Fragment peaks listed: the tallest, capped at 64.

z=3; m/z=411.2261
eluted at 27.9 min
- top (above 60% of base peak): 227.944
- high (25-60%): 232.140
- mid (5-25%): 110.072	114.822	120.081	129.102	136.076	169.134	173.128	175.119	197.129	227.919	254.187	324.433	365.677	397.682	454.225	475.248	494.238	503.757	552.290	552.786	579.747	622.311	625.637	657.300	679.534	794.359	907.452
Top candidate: KPVLHYFDGR, almost certain, 99%
Mods: none
Elemental formula: C58H86N16O14
Error: +4.5 ppm
Bond coverage: 8 of 9
Precursor neutral mass: 1230.656 Da
Cleavage: one end was not made by the enzyme
Order not fixed by the main ion series: F7-D8
Ion assignments:
110.072 → imm(H)
120.081 → imm(F)
136.076 → imm(Y)
169.134 → internal PV-CO
175.119 → y(1)
197.129 → internal PV
232.140 → y(2)
397.682 → y(6)^2
454.225 → y(7)^2
494.238 → y(4)
503.757 → y(8)^2
552.290 → y(9)^2
657.300 → y(5)
794.359 → y(6)
907.452 → y(7)

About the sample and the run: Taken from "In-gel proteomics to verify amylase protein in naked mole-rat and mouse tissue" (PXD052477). Organisms in this study: Mus musculus and Heterocephalus glaber. Sample conditions: extract: in-gel tryptic digest. Digest: trypsin. The fragmentation method was HCD, and the measurements were made on Orbitrap Exploris 480.